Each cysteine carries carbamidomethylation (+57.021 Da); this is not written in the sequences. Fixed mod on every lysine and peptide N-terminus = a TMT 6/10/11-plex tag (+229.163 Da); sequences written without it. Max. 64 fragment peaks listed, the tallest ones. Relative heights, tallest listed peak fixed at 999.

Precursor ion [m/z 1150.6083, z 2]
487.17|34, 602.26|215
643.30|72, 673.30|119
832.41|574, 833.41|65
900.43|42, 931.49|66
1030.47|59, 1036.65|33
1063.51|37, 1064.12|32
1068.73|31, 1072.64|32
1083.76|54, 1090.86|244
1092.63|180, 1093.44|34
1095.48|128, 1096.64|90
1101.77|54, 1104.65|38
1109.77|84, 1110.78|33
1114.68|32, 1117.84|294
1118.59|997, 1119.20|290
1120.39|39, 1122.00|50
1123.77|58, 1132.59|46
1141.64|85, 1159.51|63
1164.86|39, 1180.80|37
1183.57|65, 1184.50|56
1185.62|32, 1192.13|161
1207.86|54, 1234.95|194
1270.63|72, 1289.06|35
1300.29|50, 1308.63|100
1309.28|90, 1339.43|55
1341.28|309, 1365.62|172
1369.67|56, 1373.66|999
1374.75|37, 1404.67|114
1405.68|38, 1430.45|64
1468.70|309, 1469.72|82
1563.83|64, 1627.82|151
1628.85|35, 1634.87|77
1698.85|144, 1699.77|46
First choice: QEDAPM(ox)IEPLVPEETK
Estimated probability: 90%
Alternatives: none
Molecular formula: C95[13C]8H168N20[15N]2O34S; Calculated mass: 2299.2023 Da; Error: -0.1 ppm; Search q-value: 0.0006; Order not shown by the fragments: Q1-E2, P5-I7, P9-L10, P12-K16
Fragment matches:
487.17|34 = b2, 602.26|215 = b3
643.30|72 = none, 673.30|119 = b4
832.41|574 = y5, 833.41|65 = y5 iso1
900.43|42 = b6-NH3, 931.49|66 = y6
1030.47|59 = b7, 1036.65|33 = none
1063.51|37 = none, 1064.12|32 = none
1068.73|31 = none, 1072.64|32 = none
1083.76|54 = none, 1090.86|244 = none
1092.63|180 = none, 1093.44|34 = none
1095.48|128 = none, 1096.64|90 = none
1101.77|54 = none, 1104.65|38 = none
1109.77|84 = none, 1110.78|33 = none
1114.68|32 = none, 1117.84|294 = none
1118.59|997 = none, 1119.20|290 = none
1120.39|39 = none, 1122.00|50 = none
1123.77|58 = none, 1132.59|46 = none
1141.64|85 = y8, 1159.51|63 = b8
1164.86|39 = none, 1180.80|37 = none
1183.57|65 = none, 1184.50|56 = none
1185.62|32 = none, 1192.13|161 = none
1207.86|54 = none, 1234.95|194 = none
1270.63|72 = y9, 1289.06|35 = none
1300.29|50 = none, 1308.63|100 = none
1309.28|90 = none, 1339.43|55 = none
1341.28|309 = none, 1365.62|172 = none
1369.67|56 = b10, 1373.66|999 = none
1374.75|37 = none, 1404.67|114 = none
1405.68|38 = none, 1430.45|64 = none
1468.70|309 = b11, 1469.72|82 = b11 iso1
1563.83|64 = none, 1627.82|151 = y12
1628.85|35 = y12 iso1, 1634.87|77 = none
1698.85|144 = y13, 1699.77|46 = y13 iso1

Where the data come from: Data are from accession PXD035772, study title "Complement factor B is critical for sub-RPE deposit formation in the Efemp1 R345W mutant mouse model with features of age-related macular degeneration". The biological source of the sample is Mus musculus. Whole eyes minus lens; reduction, alkylation, ethanol-chloroform precipitation, trypsin digestion, TMT11 labelling, pooled, high-pH reversed-phase fractionation into 12 fractions, SPS-MS3 on Orbitrap Fusion Lumos. Digestion enzyme: trypsin. The measurements used Orbitrap Fusion Lumos as the mass spectrometer and CID for fragmentation. Fragment masses are of low resolution, good to about 0.5 m/z.